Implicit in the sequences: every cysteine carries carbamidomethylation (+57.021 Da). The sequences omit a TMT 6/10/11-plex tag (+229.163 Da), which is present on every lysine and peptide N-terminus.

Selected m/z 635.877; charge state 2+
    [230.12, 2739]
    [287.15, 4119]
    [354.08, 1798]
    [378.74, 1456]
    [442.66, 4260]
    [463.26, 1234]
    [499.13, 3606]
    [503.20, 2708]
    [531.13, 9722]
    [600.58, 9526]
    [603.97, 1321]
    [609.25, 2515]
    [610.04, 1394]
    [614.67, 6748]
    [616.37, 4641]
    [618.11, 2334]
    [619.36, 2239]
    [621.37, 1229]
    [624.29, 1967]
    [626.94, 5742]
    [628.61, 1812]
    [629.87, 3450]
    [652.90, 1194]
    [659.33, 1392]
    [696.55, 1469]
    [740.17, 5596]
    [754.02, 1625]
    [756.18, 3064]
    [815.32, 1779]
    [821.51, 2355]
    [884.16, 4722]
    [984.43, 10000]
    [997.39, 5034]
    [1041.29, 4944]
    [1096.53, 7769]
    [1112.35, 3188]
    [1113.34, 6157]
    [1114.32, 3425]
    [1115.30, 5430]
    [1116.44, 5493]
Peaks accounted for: 740.17: y6, 984.43: y8 +PF, 287.15: b1 +G, 531.13: b3 +PF, 756.18: b5 +PQ, 884.16: b6 +Q, 997.39: b7 +L, 1096.53: b8 +V, 503.20: a3, 626.94: prec-18(2+)
Assignment: GPFPQQLVR
Posterior probability: 0.99
Chemical formula: C56[13C]4H96N15[15N]O14 | Calculated monoisotopic mass: 1269.7396 Da | Bonds covered: 6 of 8 | Source protein: Cadherin-4 (Cdh4, P39038) | Precursor neutral mass: 1269.739 Da

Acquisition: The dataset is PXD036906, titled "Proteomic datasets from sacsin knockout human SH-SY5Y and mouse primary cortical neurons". Sample origin: Mus musculus. Proteolytic enzyme: trypsin. Which fragmentation method? CID. Fragment masses are of low resolution, good to about 0.5 m/z.